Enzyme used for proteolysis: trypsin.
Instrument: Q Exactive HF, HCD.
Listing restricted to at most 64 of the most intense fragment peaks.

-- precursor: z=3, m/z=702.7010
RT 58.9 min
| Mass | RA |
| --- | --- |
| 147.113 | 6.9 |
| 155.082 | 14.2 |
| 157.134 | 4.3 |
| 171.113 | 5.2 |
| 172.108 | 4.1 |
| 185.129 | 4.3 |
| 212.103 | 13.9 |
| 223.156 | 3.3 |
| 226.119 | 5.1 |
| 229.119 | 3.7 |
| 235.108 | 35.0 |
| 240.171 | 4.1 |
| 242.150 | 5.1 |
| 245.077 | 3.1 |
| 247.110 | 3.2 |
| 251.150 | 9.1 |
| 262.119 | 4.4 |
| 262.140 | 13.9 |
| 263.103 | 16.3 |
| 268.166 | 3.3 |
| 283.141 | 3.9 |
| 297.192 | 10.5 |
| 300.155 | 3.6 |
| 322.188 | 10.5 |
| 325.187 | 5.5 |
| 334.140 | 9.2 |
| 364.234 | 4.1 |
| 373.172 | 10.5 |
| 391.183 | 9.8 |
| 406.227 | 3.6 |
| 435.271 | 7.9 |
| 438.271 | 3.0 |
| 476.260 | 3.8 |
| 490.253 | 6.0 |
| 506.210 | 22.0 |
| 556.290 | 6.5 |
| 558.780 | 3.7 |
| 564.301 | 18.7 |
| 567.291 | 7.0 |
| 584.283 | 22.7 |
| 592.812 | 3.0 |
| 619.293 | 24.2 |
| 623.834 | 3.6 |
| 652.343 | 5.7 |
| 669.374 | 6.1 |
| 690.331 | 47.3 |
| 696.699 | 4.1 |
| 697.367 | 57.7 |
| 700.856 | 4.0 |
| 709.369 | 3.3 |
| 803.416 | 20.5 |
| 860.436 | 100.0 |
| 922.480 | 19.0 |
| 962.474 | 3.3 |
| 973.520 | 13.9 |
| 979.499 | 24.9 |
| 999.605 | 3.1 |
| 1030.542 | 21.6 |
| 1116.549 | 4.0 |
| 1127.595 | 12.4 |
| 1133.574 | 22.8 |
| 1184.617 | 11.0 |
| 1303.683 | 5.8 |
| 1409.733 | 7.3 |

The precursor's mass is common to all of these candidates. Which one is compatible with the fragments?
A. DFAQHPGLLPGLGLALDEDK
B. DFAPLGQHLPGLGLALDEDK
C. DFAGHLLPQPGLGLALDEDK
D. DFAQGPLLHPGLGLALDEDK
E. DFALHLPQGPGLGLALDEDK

Answer E: DFALHLPQGPGLGLALDEDK. Matched b and y fragment ions: 21 for A, 21 for B, 21 for C, 21 for D and 27 for E.

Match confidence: firm, 99%
Interpreted peaks:
- 147.113: y1 +K
- 262.140: y2 +D
- 391.183: y3 +E
- 506.210: y4 +D
- 619.293: y5 +L
- 690.331: y6 +A
- 803.416: y7 +L
- 860.436: y8 +G
- 973.520: y9 +L
- 1030.542: y10 +G
- 1127.595: y11 +P
- 564.301: y11++
- 1184.617: y12 +G
- 592.812: y12++
- 1409.733: y14 +PQ
- 263.103: b2 +DF
- 334.140: b3 +A
- 584.283: b5 +LH
- 697.367: b6 +L
- 922.480: b8 +PQ
- 979.499: b9 +G
- 490.253: b9++
- 1133.574: b11 +PG
- 567.291: b11++
- 623.834: b12++ +L
- 1303.683: b13 +G
- 652.343: b13++
- 373.172: y3-H2O
- 962.474: b9-NH3
- 1116.549: b11-NH3
- 558.780: b11-NH3++
- 235.108: a2
- 556.290: a5
- 669.374: a6
- 696.699: prec-H2O+++
- 155.082: internal GP
- 157.134: internal AL-CO
- 171.113: internal GL
- 185.129: internal AL
- 212.103: internal GPG
- 223.156: internal LH-CO
- 226.119: internal PQ
- 229.119: internal LD
- 242.150: internal GLA
- 245.077: internal DE
- 251.150: internal LH
- 268.166: internal PGL
- 283.141: internal PQG
- 300.155: internal ALD
- 322.188: internal ALH
- 325.187: internal GPGL
- 364.234: internal LHL
- 435.271: internal ALHL
- 438.271: internal PGLGL
- 476.260: internal HLPQ